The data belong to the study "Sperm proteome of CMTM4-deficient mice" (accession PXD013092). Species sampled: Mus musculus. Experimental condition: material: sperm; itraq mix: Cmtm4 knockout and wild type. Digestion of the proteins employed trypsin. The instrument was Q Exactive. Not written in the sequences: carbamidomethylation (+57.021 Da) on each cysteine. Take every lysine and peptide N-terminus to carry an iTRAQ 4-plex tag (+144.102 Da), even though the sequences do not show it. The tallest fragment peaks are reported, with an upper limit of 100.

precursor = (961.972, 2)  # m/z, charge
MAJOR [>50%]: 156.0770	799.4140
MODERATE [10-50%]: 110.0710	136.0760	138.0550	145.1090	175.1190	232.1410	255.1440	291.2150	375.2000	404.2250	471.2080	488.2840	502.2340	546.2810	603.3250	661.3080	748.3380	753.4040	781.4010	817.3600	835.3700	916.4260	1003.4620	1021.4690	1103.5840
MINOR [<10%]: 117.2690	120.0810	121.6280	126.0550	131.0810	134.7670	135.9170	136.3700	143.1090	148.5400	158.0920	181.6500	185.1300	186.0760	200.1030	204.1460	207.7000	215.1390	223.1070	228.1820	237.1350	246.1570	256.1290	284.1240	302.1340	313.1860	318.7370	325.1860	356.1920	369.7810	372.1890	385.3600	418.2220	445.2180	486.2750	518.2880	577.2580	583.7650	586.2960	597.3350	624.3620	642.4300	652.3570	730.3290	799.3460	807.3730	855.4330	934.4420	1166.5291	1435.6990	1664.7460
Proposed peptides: {"SWQDSSVSYAAGALTVH": "99%"}
PTMs: only the fixed ones
Elemental formula: C82[13C]3H127N22[15N]O28
Calculated mass: 1921.9292 Da
Share of listed intensity explained: 51%
Bonds covered: 12 of 16
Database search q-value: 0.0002
Taxon: Mus musculus
Observed mass: 1921.929 Da
Fragment annotation: 156.0770 [y1], 136.0760 [imm. Y], 661.3080 [b4], 110.0710 [imm. H], 1003.4620 [b8-H2O], 817.3600 [b6-H2O], 546.2810 [b3], 255.1440 [y2], 232.1410 [b1], 835.3700 [b6], 145.1090 [cleaved tag], 916.4260 [b7-H2O], 748.3380 [b5], 1021.4690 [b8], 418.2220 [b2], 356.1920 [y3], 934.4420 [b7], 518.2880 [a3], 1166.5291 [b9-H2O], 807.3730 [a6], 730.3290 [b5-H2O], 237.1350 [y2-H2O], 215.1390 [int LT], 185.1300 [int AL], 597.3350 [y6], 204.1460 [a1], 313.1860 [int AGAL], 200.1030 [int AAG]